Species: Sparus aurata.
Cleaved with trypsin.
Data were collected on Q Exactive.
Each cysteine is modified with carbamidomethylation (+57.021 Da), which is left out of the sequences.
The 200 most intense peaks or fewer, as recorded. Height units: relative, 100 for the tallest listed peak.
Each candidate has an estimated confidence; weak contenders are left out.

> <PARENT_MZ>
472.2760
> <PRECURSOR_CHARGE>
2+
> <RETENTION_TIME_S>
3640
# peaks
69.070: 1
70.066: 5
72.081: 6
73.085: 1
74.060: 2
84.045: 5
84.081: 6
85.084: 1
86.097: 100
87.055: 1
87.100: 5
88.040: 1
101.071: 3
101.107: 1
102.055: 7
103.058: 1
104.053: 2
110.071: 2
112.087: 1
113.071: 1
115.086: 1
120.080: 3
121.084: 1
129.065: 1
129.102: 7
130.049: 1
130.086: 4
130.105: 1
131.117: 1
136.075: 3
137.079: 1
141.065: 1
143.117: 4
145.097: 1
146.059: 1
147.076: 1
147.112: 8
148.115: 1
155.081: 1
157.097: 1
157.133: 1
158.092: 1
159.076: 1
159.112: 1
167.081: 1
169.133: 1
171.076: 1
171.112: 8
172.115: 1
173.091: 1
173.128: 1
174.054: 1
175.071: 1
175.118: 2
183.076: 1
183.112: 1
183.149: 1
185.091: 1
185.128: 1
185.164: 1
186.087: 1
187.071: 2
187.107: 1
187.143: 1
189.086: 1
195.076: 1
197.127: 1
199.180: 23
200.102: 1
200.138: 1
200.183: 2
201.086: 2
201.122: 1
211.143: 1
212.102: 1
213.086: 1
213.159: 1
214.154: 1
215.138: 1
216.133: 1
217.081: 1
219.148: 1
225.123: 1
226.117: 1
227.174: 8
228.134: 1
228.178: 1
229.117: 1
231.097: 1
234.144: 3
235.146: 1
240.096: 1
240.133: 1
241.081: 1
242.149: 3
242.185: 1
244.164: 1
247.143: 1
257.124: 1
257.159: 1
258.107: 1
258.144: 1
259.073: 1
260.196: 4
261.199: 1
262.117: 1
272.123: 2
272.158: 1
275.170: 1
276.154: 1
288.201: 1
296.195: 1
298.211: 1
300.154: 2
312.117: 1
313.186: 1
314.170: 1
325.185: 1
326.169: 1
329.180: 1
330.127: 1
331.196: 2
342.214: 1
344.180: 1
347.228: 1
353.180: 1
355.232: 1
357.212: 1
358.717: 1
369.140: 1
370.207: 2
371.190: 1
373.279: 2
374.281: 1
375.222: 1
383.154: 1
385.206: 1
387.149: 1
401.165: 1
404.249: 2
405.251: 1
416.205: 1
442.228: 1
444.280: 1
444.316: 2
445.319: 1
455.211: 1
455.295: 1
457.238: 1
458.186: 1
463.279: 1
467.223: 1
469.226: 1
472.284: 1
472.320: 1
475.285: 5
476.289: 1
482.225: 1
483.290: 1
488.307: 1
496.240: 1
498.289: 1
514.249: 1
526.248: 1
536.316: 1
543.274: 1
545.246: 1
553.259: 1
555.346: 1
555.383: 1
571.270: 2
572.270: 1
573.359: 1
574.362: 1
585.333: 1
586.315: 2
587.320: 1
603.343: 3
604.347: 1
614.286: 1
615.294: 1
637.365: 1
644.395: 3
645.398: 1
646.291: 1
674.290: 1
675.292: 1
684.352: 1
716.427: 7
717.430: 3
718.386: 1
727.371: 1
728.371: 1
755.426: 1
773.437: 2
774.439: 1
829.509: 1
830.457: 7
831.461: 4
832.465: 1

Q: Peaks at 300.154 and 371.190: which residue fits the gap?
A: Observed difference: 71.036. Matching residue: alanine (A). Residue mass: 71.037.

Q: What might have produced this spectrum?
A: {"LGEAEALLK": "99%"}

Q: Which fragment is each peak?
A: 147.11 y(1); 260.20 y(2); 373.28 y(3); 444.32 y(4); 573.36 y(5); 644.40 y(6); 773.44 y(7); 830.46 y(8); 171.11 b(2); 300.15 b(3); 371.19 b(4); 571.27 b(6); 684.35 b(7); 129.10 y(1)-H2O; 130.09 y(1)-NH3; 242.19 y(2)-H2O; 555.35 y(5)-H2O; 755.43 y(7)-H2O; 353.18 b(4)-H2O; 482.23 b(5)-H2O; 553.26 b(6)-H2O; 143.12 a(2); 272.16 a(3); 543.27 a(6); 157.13 int(AL-CO); 159.08 int(GE-CO); 173.09 int(EA-CO); 183.08 int(EA-H2O); 185.13 int(AL); 187.07 int(GE); 201.09 int(EA); 240.10 int(GEA-H2O); 258.11 int(GEA); 272.12 int(AEA); 298.21 int(ALL); 312.12 int(EAE-H2O); 314.17 int(EAL); 330.13 int(EAE); 385.21 int(AEAL); 387.15 int(GEAE); 401.17 int(EAEA); 84.05 imm(E-H2O); 84.08 imm(K-NH3); 86.10 imm(L/I); 101.11 imm(K); 102.06 imm(E); 85.08 imm(K-NH3) iso1; 87.10 imm(L/I) iso1; 103.06 imm(E) iso1; 130.11 y(1)-H2O iso1; 148.12 y(1) iso1; 172.12 b(2) iso1; 261.20 y(2) iso1; 374.28 y(3) iso1; 445.32 y(4) iso1; 572.27 b(6) iso1; 574.36 y(5) iso1; 645.40 y(6) iso1; 774.44 y(7) iso1; 831.46 y(8) iso1; 832.47 y(8) iso2
Likely interfering peptide: LIIQAGISK/2 at m/z 471.80, with 227.17 b(2); 234.14 y(2); 347.23 y(3); 404.25 y(4); 475.29 y(5); 603.34 y(6); 716.43 y(7); 829.51 y(8)